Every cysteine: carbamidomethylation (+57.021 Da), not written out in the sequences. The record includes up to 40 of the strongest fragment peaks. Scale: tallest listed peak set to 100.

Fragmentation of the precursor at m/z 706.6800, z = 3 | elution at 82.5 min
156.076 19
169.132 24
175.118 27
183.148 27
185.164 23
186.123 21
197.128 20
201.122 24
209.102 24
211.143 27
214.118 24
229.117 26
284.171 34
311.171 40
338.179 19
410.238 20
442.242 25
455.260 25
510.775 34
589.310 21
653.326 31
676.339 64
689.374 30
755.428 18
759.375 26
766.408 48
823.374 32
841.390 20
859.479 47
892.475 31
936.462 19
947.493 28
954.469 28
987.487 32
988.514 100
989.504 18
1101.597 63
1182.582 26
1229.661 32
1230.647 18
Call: IPVNVQDMGIDLM(+15.99)SFSAHK
Probability: 99%
Other candidates: nothing close
Modifications: oxidation on M13 | Molecular formula: C92H148N24O29S2 | Mass error: -4.9 ppm | Intensity explained: 43% | Bond coverage: 9 of 18 | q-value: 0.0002 | Order not fixed by the main ion series: I1-P2, V3-D7, M8-G9, I10-D11, S16-A17, H18-K19
Interpreted peaks: 284.17 [y2], 442.24 [y4], 589.31 [y5], 676.34 [y6], 823.37 [y7], 936.46 [y8], 211.14 [b2], 766.41 [b7], 954.47 [b9], 1182.58 [b11], 338.18 [y3-NH3], 759.38 [y7-CH4SO], 987.49 [y9-CH4SO], 183.15 [a2], 311.17 [int. PVN], 410.24 [int. PVNV], 653.33 [int. PVNVQD]

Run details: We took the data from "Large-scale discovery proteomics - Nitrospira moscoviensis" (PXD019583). Organism: Nitrospira moscoviensis. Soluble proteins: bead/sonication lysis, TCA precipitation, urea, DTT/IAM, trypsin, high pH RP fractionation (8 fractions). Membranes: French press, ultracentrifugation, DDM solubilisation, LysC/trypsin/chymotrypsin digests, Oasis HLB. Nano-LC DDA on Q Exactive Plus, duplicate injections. Recorded for this sample: run type: fraction series; strain: M-1; genome: NZ_CP011801.1; material: cells; medium: NOB mineral salts medium with nitrite; setting: membrane bioreactor, steady state; extract: soluble protein fraction, high pH reversed-phase fractionated; fraction: high pH fraction 7. Peptides were generated by digestion with trypsin.